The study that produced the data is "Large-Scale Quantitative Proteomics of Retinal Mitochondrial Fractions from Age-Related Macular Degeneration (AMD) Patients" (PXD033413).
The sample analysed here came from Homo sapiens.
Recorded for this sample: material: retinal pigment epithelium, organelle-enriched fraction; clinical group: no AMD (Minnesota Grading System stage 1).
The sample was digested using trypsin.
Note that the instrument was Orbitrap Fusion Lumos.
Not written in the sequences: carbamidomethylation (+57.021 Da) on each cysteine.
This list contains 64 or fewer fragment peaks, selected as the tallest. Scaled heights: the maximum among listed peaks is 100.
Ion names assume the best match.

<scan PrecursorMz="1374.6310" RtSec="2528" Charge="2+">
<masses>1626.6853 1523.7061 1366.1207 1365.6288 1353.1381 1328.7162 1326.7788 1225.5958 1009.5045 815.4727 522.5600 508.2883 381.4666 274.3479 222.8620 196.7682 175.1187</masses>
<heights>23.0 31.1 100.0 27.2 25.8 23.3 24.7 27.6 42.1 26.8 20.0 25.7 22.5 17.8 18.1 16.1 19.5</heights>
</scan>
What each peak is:
175.12 y1 +R
508.29 y4 +GYL
1009.50 y8
1225.60 y10 +TD
1523.71 b13
1365.63 precursor-H2O^2
1366.12 precursor-NH3^2
Candidates:
1) YESQLSTNEEKVDTDDRTEGYLR | low